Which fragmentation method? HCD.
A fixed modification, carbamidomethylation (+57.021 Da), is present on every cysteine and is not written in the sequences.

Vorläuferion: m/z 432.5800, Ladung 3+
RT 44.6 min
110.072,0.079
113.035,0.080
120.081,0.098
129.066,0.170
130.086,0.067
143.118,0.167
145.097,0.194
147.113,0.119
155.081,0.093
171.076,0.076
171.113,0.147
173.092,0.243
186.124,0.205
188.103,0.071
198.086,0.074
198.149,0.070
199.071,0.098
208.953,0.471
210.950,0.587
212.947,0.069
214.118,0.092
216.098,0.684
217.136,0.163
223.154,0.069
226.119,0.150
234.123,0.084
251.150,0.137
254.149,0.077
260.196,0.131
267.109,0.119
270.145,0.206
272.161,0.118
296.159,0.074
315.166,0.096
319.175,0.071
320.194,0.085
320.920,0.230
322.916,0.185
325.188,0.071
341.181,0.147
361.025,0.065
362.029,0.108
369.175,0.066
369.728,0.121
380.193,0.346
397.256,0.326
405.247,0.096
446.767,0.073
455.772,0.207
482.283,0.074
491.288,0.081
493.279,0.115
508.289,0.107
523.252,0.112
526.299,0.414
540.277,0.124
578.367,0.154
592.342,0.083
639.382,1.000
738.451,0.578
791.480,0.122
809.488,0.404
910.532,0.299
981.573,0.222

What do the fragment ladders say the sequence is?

The precursor sits at m/z 432.5800 with charge 3+, so the neutral mass is 1294.718 Da.

Stepping through the y ions from the C-terminus, beginning from water plus a proton (19.018):
y1 147.113: +128.095 = K
y2 260.196: +113.083 = L/I
y3 397.256: +137.060 = H
y4 526.299: +129.043 = E
y5 639.382: +113.083 = L/I
y6 738.451: +99.069 = V
y7 809.488: +71.037 = A
y8 910.532: +101.044 = T
y9 981.573: +71.041 = A
Intact peptide (MH+) less the final y ion: 314.15 = a gap (could be Q + W, in either order)

Reading from the N-terminal end, the b series starts at a proton (1.007):
b2 216.098: +215.091 = a gap (could be N + T, or Q + S, in either order)
b3 315.166: +99.068 = V

Combined: <gap 215.091>VATAVLEHLK. These steps give only the mass of each gap. L is written for L/I.

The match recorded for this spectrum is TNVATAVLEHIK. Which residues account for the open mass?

The gap of 215.091 is TN, calculated 215.091.
The whole peptide comes to 1294.725 Da, against 1294.718 measured.

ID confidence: 90%
Assignments:
mz,ion
147.113,y1
260.196,y2
397.256,y3
526.299,y4
639.382,y5
320.194,y5++
738.451,y6
369.728,y6++
809.488,y7
405.247,y7++
910.532,y8
455.772,y8++
981.573,y9
491.288,y9++
216.098,b2
315.166,b3
130.086,y1-NH3
508.289,y4-H2O
791.480,y7-H2O
446.767,y8-H2O++
482.283,y9-H2O++
198.086,b2-H2O
199.071,b2-NH3
369.175,b4-NH3
540.277,b6-H2O
188.103,a2
143.118,int VA-CO
145.097,int AT-CO
155.081,int AT-H2O
171.113,int VA
173.092,int AT
186.124,int NV-CO
214.118,int NV
223.154,int HI-CO
251.150,int HI
254.149,int VAT-H2O
267.109,int EH
272.161,int VAT
380.193,int LEH
493.279,int LEHI
110.072,H immonium